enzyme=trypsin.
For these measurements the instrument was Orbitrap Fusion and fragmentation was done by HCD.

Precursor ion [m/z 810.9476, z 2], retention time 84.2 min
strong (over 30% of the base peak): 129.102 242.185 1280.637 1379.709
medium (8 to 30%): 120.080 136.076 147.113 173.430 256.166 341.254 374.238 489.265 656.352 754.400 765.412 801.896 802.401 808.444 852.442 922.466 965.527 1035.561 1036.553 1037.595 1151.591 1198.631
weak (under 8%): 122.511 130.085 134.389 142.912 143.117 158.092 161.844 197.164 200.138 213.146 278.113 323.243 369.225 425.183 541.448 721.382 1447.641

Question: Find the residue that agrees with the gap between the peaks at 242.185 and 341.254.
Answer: Taking the difference yields 99.069, in agreement with valine (V), residue mass 99.068.

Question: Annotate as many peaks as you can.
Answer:
147.113  y1
374.238  y3
489.265  y4
765.412  y6
852.442  y7
965.527  y8
1151.591  y10
1280.637  y11
1379.709  y12
754.400  y13++
242.185  b2
341.254  b3
656.352  b6
129.102  y1-H2O
130.085  y1-NH3
323.243  b3-H2O
136.076  Y immonium

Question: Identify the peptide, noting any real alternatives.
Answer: LKVEDALSYLDQVK
Estimated confidence: almost certain, 99%
Close rivals: n/a

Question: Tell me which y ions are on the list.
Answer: y1, y3, y4, y6, y7, y8, y10, y11, y12 and y13.